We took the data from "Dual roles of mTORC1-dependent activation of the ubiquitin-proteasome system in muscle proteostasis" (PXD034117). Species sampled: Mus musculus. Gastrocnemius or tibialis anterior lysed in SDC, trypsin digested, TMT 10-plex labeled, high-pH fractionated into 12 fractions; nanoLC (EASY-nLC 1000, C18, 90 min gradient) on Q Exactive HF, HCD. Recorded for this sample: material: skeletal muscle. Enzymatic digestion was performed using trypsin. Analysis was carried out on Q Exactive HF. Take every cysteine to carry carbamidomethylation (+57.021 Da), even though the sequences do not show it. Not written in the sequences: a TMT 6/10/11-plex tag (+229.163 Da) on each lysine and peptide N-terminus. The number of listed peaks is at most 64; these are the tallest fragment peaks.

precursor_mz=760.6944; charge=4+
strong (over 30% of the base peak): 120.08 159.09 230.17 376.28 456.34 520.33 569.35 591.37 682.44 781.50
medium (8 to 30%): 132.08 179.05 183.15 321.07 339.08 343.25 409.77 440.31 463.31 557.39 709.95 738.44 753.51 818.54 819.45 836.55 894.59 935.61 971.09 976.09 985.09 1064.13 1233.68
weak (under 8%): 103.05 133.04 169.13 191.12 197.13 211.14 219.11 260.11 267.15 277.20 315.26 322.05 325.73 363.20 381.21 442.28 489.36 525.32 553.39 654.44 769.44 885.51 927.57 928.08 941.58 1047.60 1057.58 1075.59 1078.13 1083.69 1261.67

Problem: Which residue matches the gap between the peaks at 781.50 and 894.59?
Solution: For a gap of 113.09, the match is leucine or isoleucine (L/I), with residue mass 113.08.

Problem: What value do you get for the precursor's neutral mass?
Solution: M = (m/z − 1.00728) × 4 = 3038.748 Da.

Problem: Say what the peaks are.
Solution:
mz,ion
376.28,y1 +K
463.31,y2 +S
520.33,y3 +G
591.37,y4 +A
738.44,y5 +F
885.51,y6 +F
440.31,b2 +PI
569.35,b3 +E
682.44,b4 +L
781.50,b5 +V
894.59,b6 +I
709.95,b11^2+
941.58,b16^2+
985.09,b17^2+ +S
1078.13,b18^2+ +W
976.09,b17-18^2+
654.44,a4
753.51,a5
183.15,internal-IP-28
191.12,internal-FA-28
211.14,internal-IP
219.11,internal-FA
525.32,internal-PITGR
120.08,Imm-F
159.09,Imm-W
230.17,intact tag

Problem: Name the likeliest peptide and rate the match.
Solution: PIELVIPITGRPPPTASWFFAGSK
Certainty: 98%
Next best: n/a